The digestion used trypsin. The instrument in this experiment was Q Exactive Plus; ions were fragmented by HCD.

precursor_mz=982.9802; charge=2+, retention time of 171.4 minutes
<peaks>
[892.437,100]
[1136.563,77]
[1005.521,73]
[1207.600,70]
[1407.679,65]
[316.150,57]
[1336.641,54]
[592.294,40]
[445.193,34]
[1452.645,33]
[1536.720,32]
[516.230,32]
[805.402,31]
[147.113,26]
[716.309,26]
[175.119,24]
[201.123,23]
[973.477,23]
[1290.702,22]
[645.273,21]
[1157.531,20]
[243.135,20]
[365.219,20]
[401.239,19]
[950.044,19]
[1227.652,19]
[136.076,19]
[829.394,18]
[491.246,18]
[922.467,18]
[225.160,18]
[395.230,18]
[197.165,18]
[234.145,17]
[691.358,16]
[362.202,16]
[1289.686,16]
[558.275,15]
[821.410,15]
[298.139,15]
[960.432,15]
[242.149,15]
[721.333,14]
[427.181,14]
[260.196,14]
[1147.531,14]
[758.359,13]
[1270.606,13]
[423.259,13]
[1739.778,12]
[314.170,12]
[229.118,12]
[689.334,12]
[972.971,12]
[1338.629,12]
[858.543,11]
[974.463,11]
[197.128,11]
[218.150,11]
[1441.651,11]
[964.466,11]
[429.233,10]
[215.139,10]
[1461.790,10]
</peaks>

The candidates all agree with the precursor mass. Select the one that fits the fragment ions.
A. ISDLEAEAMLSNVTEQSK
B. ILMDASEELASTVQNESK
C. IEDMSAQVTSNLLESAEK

Option A.

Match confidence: very strong
Labelled peaks:
  147.113 y1
  234.145 y2
  362.202 y3
  491.246 y4
  592.294 y5
  691.358 y6
  805.402 y7
  892.437 y8
  1005.521 y9
  1136.563 y10
  1207.600 y11
  1336.641 y12
  1407.679 y13
  1536.720 y14
  201.123 b2
  316.150 b3
  429.233 b4
  558.275 b5
  758.359 b7
  829.394 b8
  960.432 b9
  298.139 b3-H2O
  401.239 a4
  974.463 prec-NH3++
  215.139 internal-LE-CO
  229.118 internal-DL
  243.135 internal-LE
  314.170 internal-LEA
  445.193 internal-SDLE